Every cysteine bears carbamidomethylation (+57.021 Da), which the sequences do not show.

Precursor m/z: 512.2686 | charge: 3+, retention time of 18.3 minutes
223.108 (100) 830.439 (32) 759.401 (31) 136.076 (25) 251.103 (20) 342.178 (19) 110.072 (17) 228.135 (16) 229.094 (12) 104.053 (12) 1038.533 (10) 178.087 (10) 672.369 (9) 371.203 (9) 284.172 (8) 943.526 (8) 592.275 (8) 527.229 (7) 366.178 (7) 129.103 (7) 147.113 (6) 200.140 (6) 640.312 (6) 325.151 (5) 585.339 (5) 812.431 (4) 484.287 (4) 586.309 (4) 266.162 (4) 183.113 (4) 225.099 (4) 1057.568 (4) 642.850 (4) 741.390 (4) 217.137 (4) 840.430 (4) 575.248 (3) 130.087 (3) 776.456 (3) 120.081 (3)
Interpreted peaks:
* 110.072 = H immonium
* 129.103 = y1-H2O+
* 130.087 = y1-NH3+
* 136.076 = Y immonium
* 147.113 = y1+
* 200.140 = LN-CO internal
* 223.108 = a2+
* 225.099 = SH internal
* 228.135 = LN internal
* 229.094 = NN internal
* 251.103 = b2+
* 266.162 = y2-H2O+
* 284.172 = y2+
* 342.178 = LNN internal
* 371.203 = y3+
* 484.287 = y4+
* 575.248 = b5-NH3+
* 585.339 = y5+
* 586.309 = y11++
* 592.275 = b5+
* 642.850 = y12++
* 672.369 = y6+
* 741.390 = y7-H2O+
* 759.401 = y7+
* 812.431 = y8-H2O+
* 830.439 = y8+
* 943.526 = y9+
* 1057.568 = y10+
Peptide: SYLNNLASSTLSHK
P(correct): 0.99
Modifications: none | Monoisotopic mass: 1533.7787 Da | Precursor error: +3.4 ppm | Bond coverage: 12 of 13 | Observed mass: 1533.784 Da

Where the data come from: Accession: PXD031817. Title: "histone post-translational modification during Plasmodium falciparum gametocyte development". The biological source of the sample is Plasmodium falciparum 3D7. Sample conditions: strain: 3D7; material: gametocytes; extract: acid-extracted histones, in-gel digest. Peptides were generated by digestion with trypsin. The peptides were measured on Q Exactive Plus.